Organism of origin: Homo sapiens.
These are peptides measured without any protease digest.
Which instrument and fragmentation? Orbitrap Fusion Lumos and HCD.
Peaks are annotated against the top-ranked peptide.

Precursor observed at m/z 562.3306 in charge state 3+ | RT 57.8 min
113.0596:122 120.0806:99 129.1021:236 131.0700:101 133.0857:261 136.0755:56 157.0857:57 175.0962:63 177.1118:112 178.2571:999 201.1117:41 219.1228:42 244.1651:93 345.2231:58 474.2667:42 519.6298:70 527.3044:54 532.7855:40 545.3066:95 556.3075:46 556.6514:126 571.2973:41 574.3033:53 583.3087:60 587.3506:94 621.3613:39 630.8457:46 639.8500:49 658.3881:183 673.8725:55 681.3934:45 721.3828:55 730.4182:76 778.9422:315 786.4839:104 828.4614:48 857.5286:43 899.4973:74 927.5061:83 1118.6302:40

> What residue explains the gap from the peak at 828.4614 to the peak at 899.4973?
The observed gap, 71.0359, agrees with the residue mass of alanine (A), 71.0371.

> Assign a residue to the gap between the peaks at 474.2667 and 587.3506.
The gap amounts to 113.0839; the matching residue is leucine or isoleucine (L/I) at residue mass 113.0841.

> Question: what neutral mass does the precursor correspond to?
M = (m/z − 1.00728) × 3 = 1683.970 Da.

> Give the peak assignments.
y3 +LRG (345.2231) | y4 +E (474.2667) | y5 +L (587.3506) | y6 +A (658.3881) | y7 +K (786.4839) | y10 +NFA (1118.6302) | y12^2 +EV (673.8725) | y13^2 +L (730.4182) | y14^2 +P (778.9422) | y14^3 (519.6298) | b6 (681.3934) | b7 +F (828.4614) | b8 +A (899.4973) | precursor-NH3^3 (556.6514) | immonium F (120.0806)

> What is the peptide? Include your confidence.
KPLEVNFAKALELRG
Chance of being right: 0.99